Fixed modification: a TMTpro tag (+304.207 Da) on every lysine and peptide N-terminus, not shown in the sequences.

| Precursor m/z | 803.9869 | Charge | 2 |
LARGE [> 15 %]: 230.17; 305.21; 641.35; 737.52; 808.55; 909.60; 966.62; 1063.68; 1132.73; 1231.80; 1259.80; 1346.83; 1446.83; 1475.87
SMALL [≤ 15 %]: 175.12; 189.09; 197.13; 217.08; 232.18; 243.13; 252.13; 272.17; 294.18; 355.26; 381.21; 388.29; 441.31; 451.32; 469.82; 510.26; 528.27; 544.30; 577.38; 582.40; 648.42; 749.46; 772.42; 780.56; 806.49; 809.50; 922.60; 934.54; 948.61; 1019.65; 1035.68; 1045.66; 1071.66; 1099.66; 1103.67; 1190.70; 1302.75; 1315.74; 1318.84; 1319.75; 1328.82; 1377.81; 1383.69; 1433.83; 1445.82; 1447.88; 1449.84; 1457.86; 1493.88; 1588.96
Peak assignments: 544.30 (y5), 641.35 (y6 +P), 737.52 (b1 +K), 808.55 (b2 +A), 909.60 (b3 +T), 966.62 (b4 +G), 1063.68 (b5 +P), 1259.80 (b7 +PV), 1346.83 (b8 +S), 1475.87 (b9 +E), 243.13 (y2-18), 948.61 (b4-18), 1045.66 (b5-18), 1328.82 (b8-18), 1457.86 (b9-18), 780.56 (a2), 1035.68 (a5), 1231.80 (a7), 1318.84 (a8), 1447.88 (a9), 189.09 (int(SE-28)), 197.13 (int(PV)), 217.08 (int(SE)), 252.13 (int(GPP)), 294.18 (int(PPV)), 381.21 (int(PPVS)), 510.26 (int(PPVSE)), 305.21 (tag ion)
Suggested sequence: KATGPPVSEL 99%
Chemical formula: C60[13C]14H125N13[15N]4O21
Monoisotopic mass: 1605.9587 Da
Precursor mass error: +0.3 ppm
Backbone bonds with an ion: 8 of 9
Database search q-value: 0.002
Order not fixed by the main ion series: P6-V7

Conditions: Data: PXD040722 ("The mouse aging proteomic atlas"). The sample originates from Mus musculus. Recorded for this sample: strain: C57BL/6J; genotype: wild type; mixed in run: ages 6, 15, 24 and 30 months. Digestion: trypsin. Data acquired on Orbitrap Fusion Lumos.